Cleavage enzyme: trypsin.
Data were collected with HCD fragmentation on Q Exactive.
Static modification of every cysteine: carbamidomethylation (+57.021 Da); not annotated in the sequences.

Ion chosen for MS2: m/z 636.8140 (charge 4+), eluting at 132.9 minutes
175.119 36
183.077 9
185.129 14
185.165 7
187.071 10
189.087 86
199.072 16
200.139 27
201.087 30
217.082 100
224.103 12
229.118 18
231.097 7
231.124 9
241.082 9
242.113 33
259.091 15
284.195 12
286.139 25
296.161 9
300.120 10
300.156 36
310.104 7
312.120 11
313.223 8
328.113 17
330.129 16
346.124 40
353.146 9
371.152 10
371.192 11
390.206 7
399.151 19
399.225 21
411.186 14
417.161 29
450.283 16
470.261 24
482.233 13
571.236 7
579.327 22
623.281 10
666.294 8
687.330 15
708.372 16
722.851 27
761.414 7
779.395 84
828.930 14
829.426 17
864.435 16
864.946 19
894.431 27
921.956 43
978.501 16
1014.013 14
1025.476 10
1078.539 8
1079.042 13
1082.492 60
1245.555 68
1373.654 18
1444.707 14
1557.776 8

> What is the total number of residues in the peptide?
Length: 23 residues.

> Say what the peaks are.
175.119,y1 +R
450.283,y3 +FK
579.327,y4 +E
708.372,y5 +E
779.395,y6 +A
390.206,y6++
894.431,y7 +D
1025.476,y8 +M
1082.492,y9 +G
1245.555,y10 +Y
623.281,y10++
1373.654,y11 +K
687.330,y11++
1444.707,y12 +A
722.851,y12++
482.233,y12+++
1557.776,y13 +L
828.930,y14++ +V
864.435,y15++ +A
921.956,y16++ +D
978.501,y17++ +L
1014.013,y18++ +A
1078.539,y19++ +E
242.113,b3-H2O
371.152,b4-H2O
571.236,b6-H2O
183.077,int EA-H2O
185.129,int AL
187.071,int DA
189.087,int TS
199.072,int SE-H2O
200.139,int AK
201.087,int EA
217.082,int SE
229.118,int LD
231.097,int EE-CO
241.082,int EE-H2O
259.091,int EE
284.195,int AVL
286.139,int DAV
300.156,int ALD
312.120,int EEA-H2O
313.223,int LAK
328.113,int SEE-H2O
330.129,int EEA
346.124,int SEE
371.192,int ALDA
399.225,int LDAV
417.161,int SEEA
829.426,y14++ iso1
1079.042,y19++ iso1

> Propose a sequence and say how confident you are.
ATSEEALDAVLAKYGMDAEEFKR (prob. 0.99)

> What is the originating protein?
39S ribosomal protein L28, mitochondrial (LtaPh_3027400, A0A640KN30, Leishmania tarentolae), residues 191 to 213.

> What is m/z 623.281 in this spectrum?
The peak at m/z 623.281 belongs to y10++, i.e. the last 10 residues (YGMDAEEFKR), charge 2+.